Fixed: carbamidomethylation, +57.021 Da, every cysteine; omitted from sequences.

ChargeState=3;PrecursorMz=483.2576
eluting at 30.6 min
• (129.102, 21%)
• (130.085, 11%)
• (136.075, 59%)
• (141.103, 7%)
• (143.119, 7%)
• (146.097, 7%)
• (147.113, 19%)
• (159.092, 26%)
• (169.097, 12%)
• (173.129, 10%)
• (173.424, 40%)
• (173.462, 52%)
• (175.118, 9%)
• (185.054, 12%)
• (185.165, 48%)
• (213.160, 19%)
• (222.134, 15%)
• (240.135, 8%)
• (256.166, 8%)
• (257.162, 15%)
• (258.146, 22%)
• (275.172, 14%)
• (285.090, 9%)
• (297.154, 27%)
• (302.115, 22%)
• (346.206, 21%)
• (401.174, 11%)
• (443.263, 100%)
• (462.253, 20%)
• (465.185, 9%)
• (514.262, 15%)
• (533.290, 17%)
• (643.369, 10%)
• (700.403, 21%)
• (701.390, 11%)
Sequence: LVWDYAGSLPAQK (99%)
Mods: none | Chemical formula: C68H102N16O19 | Theoretical neutral mass: 1446.7507 Da | Precursor mass error: +0.2 ppm | Explained intensity: 69% | Protein: Cyclically-permuted mutarotase family protein (HMPREF0397_0509, D5RBC4) | Position in protein: 32-44 | Precursor neutral mass: 1446.751 Da
Ion assignments: y1 (147.113), y2 (275.172), y3 (346.206), y4 (443.263), y4++ (222.134), y6 (643.369), y7 (700.403), b2 (213.160), b4 (514.262), y1-H2O (129.102), y1-NH3 (130.085), y2-H2O (257.162), y2-NH3 (258.146), a2 (185.165), int PA-CO (141.103), int PA (169.097), int PAQ (297.154), int WD (302.115), imm Y (136.075), imm W (159.092)

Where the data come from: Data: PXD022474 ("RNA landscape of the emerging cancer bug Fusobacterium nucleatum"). Sample origin: Fusobacterium nucleatum subsp. nucleatum ATCC 23726. Conditions of this sample: strain: ATCC 23726. The peptides result from digestion with trypsin. Mass spectrometer Orbitrap Fusion, fragmentation HCD.